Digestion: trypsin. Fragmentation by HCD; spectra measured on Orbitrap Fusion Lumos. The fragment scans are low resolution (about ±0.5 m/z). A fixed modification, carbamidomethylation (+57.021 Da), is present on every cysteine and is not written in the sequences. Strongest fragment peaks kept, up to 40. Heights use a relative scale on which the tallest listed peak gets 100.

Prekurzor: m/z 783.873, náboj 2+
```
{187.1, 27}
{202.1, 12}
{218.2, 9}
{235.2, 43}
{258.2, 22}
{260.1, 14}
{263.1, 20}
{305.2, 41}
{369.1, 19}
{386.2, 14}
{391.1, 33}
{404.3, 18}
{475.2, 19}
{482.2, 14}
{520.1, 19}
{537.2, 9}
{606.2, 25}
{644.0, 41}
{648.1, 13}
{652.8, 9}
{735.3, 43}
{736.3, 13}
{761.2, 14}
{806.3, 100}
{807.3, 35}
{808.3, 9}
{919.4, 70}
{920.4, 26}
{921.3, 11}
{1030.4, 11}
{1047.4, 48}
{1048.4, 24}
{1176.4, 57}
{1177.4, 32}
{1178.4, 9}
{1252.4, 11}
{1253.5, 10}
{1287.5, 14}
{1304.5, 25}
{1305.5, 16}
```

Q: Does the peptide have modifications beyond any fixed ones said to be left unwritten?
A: No, nothing to report.

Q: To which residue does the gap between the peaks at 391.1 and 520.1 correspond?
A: The difference is 129.0, which corresponds to glutamate (E), residue mass 129.0.

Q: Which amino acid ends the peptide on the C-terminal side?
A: Lysine (K)

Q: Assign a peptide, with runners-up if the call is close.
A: MMQEQLAEMAVSAK
Probability correct: 99%

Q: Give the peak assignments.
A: 218.2: y2, 305.2: y3, 404.3: y4, 475.2: y5, 606.2: y6, 735.3: y7, 806.3: y8, 919.4: y9, 1047.4: y10, 1176.4: y11, 1304.5: y12, 652.8: y12^2, 263.1: b2, 391.1: b3, 520.1: b4, 648.1: b5, 761.2: b6, 386.2: y4-H2O, 1030.4: y10-NH3, 1287.5: y12-NH3, 644.0: y12-H2O^2, 235.2: a2, 736.3: y7 iso1, 807.3: y8 iso1, 920.4: y9 iso1, 1048.4: y10 iso1, 1177.4: y11 iso1, 1305.5: y12 iso1

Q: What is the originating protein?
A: Collagen type IX alpha 2 chain (COL9A2, A0A4X1VU67), residues 660 to 673.

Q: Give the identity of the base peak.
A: The ion y8 accounts for m/z 806.3: the last 8 residues (AEMAVSAK), charge 1+.